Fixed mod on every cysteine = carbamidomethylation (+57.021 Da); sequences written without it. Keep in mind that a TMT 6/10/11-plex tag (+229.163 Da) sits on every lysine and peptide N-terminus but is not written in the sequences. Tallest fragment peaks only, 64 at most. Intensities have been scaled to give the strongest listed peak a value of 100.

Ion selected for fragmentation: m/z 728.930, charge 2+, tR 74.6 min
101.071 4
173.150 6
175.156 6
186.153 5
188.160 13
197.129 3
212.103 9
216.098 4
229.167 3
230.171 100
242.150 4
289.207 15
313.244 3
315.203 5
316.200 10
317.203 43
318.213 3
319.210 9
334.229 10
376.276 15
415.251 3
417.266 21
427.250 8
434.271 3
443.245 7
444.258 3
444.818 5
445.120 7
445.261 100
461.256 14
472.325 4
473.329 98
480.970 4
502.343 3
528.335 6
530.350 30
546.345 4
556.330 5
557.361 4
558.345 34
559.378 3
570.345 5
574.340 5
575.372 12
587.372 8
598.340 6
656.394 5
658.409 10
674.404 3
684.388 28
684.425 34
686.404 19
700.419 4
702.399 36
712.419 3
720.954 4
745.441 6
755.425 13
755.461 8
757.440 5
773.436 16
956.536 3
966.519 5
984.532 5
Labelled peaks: none made
Candidate: unassigned
Measured neutral mass: 1455.845 Da

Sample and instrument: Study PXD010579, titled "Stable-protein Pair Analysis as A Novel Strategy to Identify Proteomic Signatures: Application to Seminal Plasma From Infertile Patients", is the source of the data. The sample was taken from Homo sapiens. Sample details: material: seminal plasma. Protease: trypsin. These are HCD spectra acquired on LTQ Orbitrap Velos.